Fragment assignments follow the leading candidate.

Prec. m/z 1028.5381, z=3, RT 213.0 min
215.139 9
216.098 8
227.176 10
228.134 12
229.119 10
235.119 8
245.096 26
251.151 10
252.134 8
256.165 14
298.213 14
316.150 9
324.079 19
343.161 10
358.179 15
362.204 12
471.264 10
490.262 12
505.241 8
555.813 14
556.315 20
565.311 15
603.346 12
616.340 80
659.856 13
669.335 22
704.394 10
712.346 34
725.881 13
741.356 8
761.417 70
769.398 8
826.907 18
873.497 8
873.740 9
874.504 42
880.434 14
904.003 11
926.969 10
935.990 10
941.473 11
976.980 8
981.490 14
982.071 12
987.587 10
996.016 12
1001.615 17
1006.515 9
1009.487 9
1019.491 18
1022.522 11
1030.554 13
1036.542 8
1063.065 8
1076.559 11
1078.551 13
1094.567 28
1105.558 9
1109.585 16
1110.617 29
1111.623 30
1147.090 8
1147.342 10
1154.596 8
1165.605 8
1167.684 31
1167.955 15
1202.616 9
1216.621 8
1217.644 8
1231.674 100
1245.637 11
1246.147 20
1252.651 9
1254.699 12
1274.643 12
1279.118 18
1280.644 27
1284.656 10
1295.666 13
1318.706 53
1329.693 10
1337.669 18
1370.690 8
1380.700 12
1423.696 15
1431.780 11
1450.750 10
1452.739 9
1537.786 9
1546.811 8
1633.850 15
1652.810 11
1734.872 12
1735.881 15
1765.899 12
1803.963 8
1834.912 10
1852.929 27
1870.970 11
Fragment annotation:
  362.20 y3
  490.26 y4
  603.35 y5
  704.39 y6
  761.42 y7
  874.50 y8
  987.59 y9
  1231.67 y11
  616.34 y11^2+
  1318.71 y12
  659.86 y12^2+
  1431.78 y13
  1546.81 y14
  1633.85 y15
  1803.96 y17
  251.15 b2
  565.31 b6
  712.35 b7
  880.43 b9
  981.49 b10
  1094.57 b11
  1280.64 b12
  1337.67 b13
  669.34 b13^2+
  1450.75 b14
  725.88 b14^2+
  1537.79 b15
  769.40 b15^2+
  1652.81 b16
  826.91 b16^2+
  1765.90 b17
  1852.93 b18
  926.97 b18^2+
  1105.56 b21^2+
  1254.70 y12-64
  1076.56 b11-18
  1834.91 b18-18
  1252.65 a12
  215.14 int(TL)
  216.10 int(NT)
  227.18 int(IL)
  228.13 int(GAV)
  229.12 int(DL)
  245.10 int(M[Oxidation]P)
  316.15 int(LSD)
  358.18 int(PM[Oxidation]I)
  471.26 int(PM[Oxidation]IL)
Sequences that fit:
1) IHSGAVM[Oxidation]PATLWGLSDLSPM[Oxidation]ILGTLQNTK [firm, 99%]
Chemical formula: C136H223N35O42S2 | Matched intensity: 58% | Bonds covered: 20 of 28 | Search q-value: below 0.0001 | From protein: Nuclear pore membrane glycoprotein 210 (Gp210, A1Z6H7) | Residues: 1169-1197 | Species: Drosophila melanogaster | Residues whose order the peaks leave open: I1-H2, S3-V6, P8-A9, P19-M20, N27-K29

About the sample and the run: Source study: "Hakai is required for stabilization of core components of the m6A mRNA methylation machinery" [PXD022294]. Species: Drosophila melanogaster. The sample: strain: S2R+; material: cells; genotype: control knockdown (lacZ dsRNA). Digestion was done with trypsin. Recorded with HCD fragmentation (instrument: Q Exactive Plus).